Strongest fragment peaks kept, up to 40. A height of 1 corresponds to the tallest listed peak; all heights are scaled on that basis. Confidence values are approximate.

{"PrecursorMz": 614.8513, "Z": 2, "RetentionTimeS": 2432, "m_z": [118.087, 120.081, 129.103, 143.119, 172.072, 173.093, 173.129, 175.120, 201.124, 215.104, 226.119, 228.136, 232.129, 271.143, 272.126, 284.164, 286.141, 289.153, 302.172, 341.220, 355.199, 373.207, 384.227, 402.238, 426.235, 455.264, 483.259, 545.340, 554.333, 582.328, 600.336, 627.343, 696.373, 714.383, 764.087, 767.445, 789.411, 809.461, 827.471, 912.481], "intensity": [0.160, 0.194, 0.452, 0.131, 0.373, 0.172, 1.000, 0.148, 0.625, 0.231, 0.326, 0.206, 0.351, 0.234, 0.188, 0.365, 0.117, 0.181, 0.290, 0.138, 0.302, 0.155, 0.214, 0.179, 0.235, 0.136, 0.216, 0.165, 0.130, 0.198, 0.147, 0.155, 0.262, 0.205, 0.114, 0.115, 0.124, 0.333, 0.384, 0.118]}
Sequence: SLTAAGVNLLGNV
Confidence: near certain
PTMs: none
Calculated mass: 1227.6823 Da
Explained intensity: 75%
Bond coverage: 9 of 12
Protein: DRTGG domain-containing protein (SAMN02745219_01242, A0A1M6EMC6)
Position in protein: 154-166
Observed mass: 1227.688 Da
Order not fixed by the main ion series: S1-L2, A5-V7
Fragment annotation:
173.129,a2
201.124,b2
827.471,b9
172.072,GN internal
284.164,b3-H2O
232.129,y2
809.461,b9-H2O
355.199,b4-H2O
302.172,b3
696.373,b8-H2O
426.235,b5-H2O
271.143,y3-H2O
215.104,y2-NH3
483.259,b6-H2O
384.227,y4-H2O
228.136,NL internal
714.383,b8
582.328,b7-H2O
272.126,y3-NH3
289.153,y3
402.238,y4
173.093,TA internal
118.087,y1
373.207,b4
600.336,b7
341.220,NLL internal

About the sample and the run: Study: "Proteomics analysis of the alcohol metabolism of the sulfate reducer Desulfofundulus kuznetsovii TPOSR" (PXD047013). The biological material was derived from Desulfofundulus sp. TPOSR. Sample details: strain: TPOSR (DSM 110707); genome: GCF_011393055.1; material: cells; treatment: lactate (20 mM) as electron donor; time: mid-exponential phase. Proteolysis was carried out with trypsin. Peptides were fragmented with HCD and the spectra were recorded on Orbitrap Exploris 480.